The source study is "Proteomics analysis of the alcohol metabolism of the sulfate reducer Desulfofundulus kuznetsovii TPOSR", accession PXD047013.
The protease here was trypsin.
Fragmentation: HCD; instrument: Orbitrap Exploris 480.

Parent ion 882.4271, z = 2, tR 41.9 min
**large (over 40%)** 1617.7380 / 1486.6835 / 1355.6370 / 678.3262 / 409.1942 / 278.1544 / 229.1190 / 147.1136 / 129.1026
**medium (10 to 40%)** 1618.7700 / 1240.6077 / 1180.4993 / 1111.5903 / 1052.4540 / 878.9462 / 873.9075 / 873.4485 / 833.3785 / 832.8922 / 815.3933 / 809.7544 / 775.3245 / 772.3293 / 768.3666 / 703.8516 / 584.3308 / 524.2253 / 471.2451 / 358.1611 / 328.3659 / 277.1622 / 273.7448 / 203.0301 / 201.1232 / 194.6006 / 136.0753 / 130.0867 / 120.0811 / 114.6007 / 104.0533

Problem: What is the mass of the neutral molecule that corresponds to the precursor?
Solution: The value is 1762.840 Da, the product of (m/z − 1.00728) and 2.

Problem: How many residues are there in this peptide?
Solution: It has 14 residues.

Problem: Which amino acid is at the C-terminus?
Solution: It is lysine (K).

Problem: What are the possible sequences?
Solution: VEELIQRNEEDMMK [near certain]

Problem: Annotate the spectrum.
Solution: 1355.6370 is b11 | 278.1544 is y2 | 147.1136 is y1 | 1486.6835 is b12 | 409.1942 is y3 | 129.1026 is y1-H2O | 229.1190 is b2 | 678.3262 is b11(2+) | 1617.7380 is b13 | 358.1611 is b3 | 130.0867 is y1-NH3 | 768.3666 is y12(2+) | 471.2451 is b4 | 524.2253 is y4 | 1240.6077 is b10 | 873.9075 is precursor-NH3(2+) | 201.1232 is a2 | 104.0533 is imm(M) | 703.8516 is y11(2+) | 832.8922 is y13(2+) | 1111.5903 is b9 | 1180.4993 is y9 | 1052.4540 is y8 | 584.3308 is b5